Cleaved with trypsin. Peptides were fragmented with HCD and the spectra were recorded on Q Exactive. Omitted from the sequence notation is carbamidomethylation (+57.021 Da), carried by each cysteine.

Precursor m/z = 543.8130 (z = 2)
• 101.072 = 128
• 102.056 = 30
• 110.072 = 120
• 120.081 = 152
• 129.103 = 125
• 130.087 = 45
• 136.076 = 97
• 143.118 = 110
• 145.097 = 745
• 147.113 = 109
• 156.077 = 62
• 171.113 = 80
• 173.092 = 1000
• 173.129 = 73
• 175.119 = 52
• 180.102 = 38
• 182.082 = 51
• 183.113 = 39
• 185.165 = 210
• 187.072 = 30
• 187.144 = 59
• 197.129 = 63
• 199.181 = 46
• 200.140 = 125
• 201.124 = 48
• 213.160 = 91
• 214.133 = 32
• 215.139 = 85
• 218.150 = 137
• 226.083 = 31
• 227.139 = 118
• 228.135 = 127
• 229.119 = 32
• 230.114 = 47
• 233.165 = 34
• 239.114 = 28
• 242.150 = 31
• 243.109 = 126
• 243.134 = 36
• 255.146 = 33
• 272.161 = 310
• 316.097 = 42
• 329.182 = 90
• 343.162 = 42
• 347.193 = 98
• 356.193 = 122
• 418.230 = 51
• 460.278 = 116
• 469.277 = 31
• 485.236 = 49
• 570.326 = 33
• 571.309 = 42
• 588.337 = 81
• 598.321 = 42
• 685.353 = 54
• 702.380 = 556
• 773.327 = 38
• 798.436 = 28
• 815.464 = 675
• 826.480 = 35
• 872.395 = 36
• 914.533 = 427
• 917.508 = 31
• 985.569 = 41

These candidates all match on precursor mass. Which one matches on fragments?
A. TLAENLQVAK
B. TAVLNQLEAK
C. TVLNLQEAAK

Option B. Count the b and y ions that match: 4 for A, 11 for B and 6 for C.

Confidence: confident
Assigned peaks: 101.072 [Imm-Q] | 102.056 [Imm-E] | 129.103 [y1-H2O] | 130.087 [y1-NH3] | 143.118 [internal AV-CO] | 145.097 [a2] | 147.113 [y1] | 171.113 [internal AV] | 173.092 [b2] | 185.165 [internal VL-CO] | 200.140 [y2-H2O] | 201.124 [y2-NH3] | 213.160 [internal VL] | 215.139 [internal LE-CO] | 218.150 [y2] | 228.135 [internal LN] | 242.150 [internal QL] | 243.109 [internal NQ] | 243.134 [internal LE] | 272.161 [b3] | 329.182 [y3-H2O] | 347.193 [y3] | 356.193 [internal LNQ] | 460.278 [y4] | 469.277 [internal LNQL] | 485.236 [internal NQLE] | 570.326 [y5-H2O] | 571.309 [y5-NH3] | 588.337 [y5] | 685.353 [y6-NH3] | 702.380 [y6] | 798.436 [y7-NH3] | 815.464 [y7] | 914.533 [y8] | 985.569 [y9]